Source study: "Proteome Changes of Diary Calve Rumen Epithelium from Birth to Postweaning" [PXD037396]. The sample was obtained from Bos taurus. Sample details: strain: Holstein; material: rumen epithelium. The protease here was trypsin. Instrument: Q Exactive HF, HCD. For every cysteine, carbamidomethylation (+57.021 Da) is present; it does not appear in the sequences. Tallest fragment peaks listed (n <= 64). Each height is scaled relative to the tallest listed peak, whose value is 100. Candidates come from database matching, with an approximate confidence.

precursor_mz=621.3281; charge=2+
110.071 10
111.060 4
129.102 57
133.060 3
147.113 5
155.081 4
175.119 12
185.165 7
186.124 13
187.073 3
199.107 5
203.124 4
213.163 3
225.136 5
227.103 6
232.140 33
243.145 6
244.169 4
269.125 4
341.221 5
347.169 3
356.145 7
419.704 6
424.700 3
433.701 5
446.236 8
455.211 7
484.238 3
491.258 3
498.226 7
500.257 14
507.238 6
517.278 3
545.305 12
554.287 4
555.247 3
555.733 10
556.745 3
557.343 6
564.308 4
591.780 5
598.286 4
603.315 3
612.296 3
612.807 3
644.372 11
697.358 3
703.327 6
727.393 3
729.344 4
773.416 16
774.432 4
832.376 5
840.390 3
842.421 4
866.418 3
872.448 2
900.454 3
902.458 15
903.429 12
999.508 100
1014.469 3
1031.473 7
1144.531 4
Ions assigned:
  175.12 y1
  232.14 y2
  347.17 y3
  446.24 y4
  545.31 y5
  644.37 y6
  773.42 y7
  902.46 y8
  999.51 y9
  500.26 y9(2+)
  564.31 y10(2+)
  243.15 b3
  598.29 b6
  697.36 b7
  491.26 y9-18(2+)
  225.14 b3-18
  186.12 int GK
  199.11 int PE-28
  227.10 int PE
  356.15 int PEE
  455.21 int PEEV
  484.24 int KPEE
What it could be:
  GGKPEEVVVDGR, probability 99%
Modifications: none
Formula: C52H88N16O19
Mass error: +0.4 ppm
Bonds covered: 10 of 11
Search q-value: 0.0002
Taxon: Bos taurus